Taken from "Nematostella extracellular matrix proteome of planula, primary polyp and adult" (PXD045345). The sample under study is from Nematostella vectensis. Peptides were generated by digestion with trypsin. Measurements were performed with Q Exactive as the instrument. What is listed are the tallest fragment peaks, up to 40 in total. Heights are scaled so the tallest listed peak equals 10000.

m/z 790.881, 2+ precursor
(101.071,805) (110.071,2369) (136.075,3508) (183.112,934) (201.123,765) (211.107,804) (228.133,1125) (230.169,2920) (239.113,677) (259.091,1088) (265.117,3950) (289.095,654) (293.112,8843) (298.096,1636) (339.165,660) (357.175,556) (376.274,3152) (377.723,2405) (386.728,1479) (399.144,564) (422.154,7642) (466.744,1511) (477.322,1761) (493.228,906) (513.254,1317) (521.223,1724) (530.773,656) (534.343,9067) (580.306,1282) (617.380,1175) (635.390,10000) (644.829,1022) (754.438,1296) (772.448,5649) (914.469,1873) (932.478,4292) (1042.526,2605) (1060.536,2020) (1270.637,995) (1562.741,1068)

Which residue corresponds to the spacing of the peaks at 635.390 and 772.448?
The difference is 137.058, which corresponds to histidine (H), residue mass 137.059.

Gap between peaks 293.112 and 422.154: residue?
The gap is 129.042, which matches glutamate (E), residue mass 129.043.

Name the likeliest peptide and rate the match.
YEEVQC[+57.0215]HTGTK[+229.1629]
ID confidence: 0.99

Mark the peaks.
101.07 = imm(Q); 110.07 = imm(H); 136.08 = imm(Y); 228.13 = VQ internal; 230.17 = tag ion; 239.11 = HT internal; 259.09 = EE internal; 265.12 = a2; 289.10 = QC[+57.0215] internal; 293.11 = b2; 298.10 = C[+57.0215]H internal; 339.17 = EVQ-H2O internal; 357.18 = EVQ internal; 376.27 = y1; 377.72 = y5-H2O++; 386.73 = y5++; 399.14 = C[+57.0215]HT internal; 422.15 = b3; 466.74 = y6++; 477.32 = y2; 493.23 = a4; 521.22 = b4; 530.77 = y7++; 534.34 = y3; 580.31 = y8++; 617.38 = y4-H2O; 635.39 = y4; 644.83 = y9++; 754.44 = y5-H2O; 772.45 = y5; 914.47 = y6-H2O; 932.48 = y6; 1042.53 = y7-H2O; 1060.54 = y7; 1270.64 = y9-H2O